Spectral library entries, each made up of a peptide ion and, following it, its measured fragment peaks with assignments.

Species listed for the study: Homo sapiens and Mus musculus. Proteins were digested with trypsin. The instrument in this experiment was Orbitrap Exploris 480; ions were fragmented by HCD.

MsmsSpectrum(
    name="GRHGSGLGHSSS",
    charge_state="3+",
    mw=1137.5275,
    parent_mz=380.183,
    ions=[(121.29,6),(122.07,6),(127.09,5),(129.07,11),(129.10,100),(130.05,11),(130.09,16),(130.18,5),(134.04,6),(136.08,12),(141.07,5),(143.12,8),(145.06,9),(147.08,14),(147.09,5),(147.11,17),(150.07,7),(155.08,5),(156.08,19),(157.06,8),(157.10,7),(158.09,6),(159.08,8),(162.10,9),(167.09,20,"b3-H2O 2+"),(175.07,13,"y2-H2O"),(175.12,28),(176.10,33,"b3 2+"),(178.06,7),(179.09,7),(184.07,7),(186.09,10),(190.61,11),(193.08,9,"y2"),(195.09,27),(197.10,19,"b2-NH3"),(197.13,7),(204.61,18,"b4 2+"),(207.09,6),(207.11,11),(209.10,7),(213.12,7),(214.13,14,"b2"),(225.10,18),(225.12,12),(226.16,5),(228.38,54),(232.14,7),(234.13,7),(235.12,6),(239.12,5,"b5-H2O 2+"),(244.17,11),(248.13,19,"b5 2+"),(249.13,24),(252.39,6),(266.12,6),(271.66,6),(271.81,14),(277.82,23),(282.12,10),(287.15,16),(304.15,8),(310.16,20),(319.18,28),(319.67,6),(326.17,16),(329.84,7),(333.18,8,"b7 2+"),(339.17,8),(339.74,7),(347.69,6),(348.74,8),(350.17,6),(351.18,11,"b3"),(360.20,19),(361.20,6),(361.69,27,"b8 2+"),(362.18,7),(369.69,6),(370.19,13),(371.22,8),(371.71,18),(372.20,12),(378.19,6),(402.20,6),(416.22,13),(425.20,13),(452.22,7),(463.23,7),(497.26,10),(544.33,9),(552.27,13,"b6"),(554.16,7),(554.28,11),(644.31,7,"y7"),(651.33,15),(722.37,21,"b8"),(1157.43,5),(1171.53,8),(1171.83,10)]
)
ID confidence: 99%